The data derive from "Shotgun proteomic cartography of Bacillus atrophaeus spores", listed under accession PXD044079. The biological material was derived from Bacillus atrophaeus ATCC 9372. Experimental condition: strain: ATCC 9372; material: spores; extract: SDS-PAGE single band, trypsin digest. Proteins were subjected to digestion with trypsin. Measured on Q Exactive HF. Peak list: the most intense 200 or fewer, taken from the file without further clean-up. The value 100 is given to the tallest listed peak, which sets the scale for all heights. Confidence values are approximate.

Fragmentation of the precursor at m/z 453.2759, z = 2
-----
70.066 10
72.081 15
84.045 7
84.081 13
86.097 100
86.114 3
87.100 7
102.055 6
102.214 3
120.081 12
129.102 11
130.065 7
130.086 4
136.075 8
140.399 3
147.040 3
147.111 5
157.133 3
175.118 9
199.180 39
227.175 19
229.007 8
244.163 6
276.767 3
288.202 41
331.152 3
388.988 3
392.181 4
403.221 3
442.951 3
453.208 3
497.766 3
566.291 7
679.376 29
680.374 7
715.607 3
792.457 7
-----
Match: ILLYDLR 99%
Formula: C43H72N10O11
Calculated mass: 904.5382 Da
Mass error: -1.1 ppm
Bonds covered: 5 of 6
Neutral mass: 904.537 Da
Fragment matches:
86.10,immonium L/I
87.10,immonium L/I iso1
136.08,immonium Y
175.12,y1
199.18,a2
227.18,b2
288.20,y2
392.18,internal LYD
566.29,y4
679.38,y5
680.37,y5 iso1
792.46,y6